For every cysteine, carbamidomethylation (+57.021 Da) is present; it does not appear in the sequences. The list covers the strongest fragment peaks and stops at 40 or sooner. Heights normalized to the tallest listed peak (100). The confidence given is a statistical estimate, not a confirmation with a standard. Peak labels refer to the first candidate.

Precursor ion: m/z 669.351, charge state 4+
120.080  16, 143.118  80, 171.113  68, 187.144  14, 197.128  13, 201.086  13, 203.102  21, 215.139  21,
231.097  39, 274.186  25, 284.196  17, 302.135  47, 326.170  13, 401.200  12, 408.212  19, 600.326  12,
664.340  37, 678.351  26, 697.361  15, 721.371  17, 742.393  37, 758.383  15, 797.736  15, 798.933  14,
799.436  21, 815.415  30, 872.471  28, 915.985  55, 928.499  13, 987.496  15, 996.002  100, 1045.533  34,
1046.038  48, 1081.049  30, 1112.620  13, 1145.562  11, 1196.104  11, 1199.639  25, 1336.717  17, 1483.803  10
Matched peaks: {"imm. F": 120.080, "a2": 143.118, "b2": 171.113, "int(IT-CO)": 187.144, "int(IT-H2O)": 197.128, "int(EA)": 201.086, "int(TE-CO)": 203.102, "int(IT)": 215.139, "int(TE)": 231.097, "y2": 274.186, "b3": 284.196, "int(TEA)": 302.135, "int(TEAV)": 401.200, "y6++": 408.212, "y10++": 600.326, "y16+++": 664.340, "y5": 678.351, "y17+++": 697.361, "y12++": 742.393, "y20+++": 797.736, "y13++": 798.933, "y13++ M+1": 799.436, "y6": 815.415, "y14++": 872.471, "y15++": 915.985, "y7": 928.499, "y16-NH3++": 987.496, "y16++": 996.002, "y17++": 1045.533, "y17++ M+1": 1046.038, "y18++": 1081.049, "y9": 1112.620, "y19++": 1145.562, "y20++": 1196.104, "y10": 1199.639, "y11": 1336.717}
Rank 1: AVITEAVCSFLFHSALLHFQEVR (99%)
Elemental formula: C123H188N32O33S | Explained intensity: 95% | Cleavages seen: 17 of 22 | Measured neutral mass: 2673.375 Da

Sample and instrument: Sample details: run type: standard. Fragmentation was carried out by HCD. These are synthetic peptides, not a digest.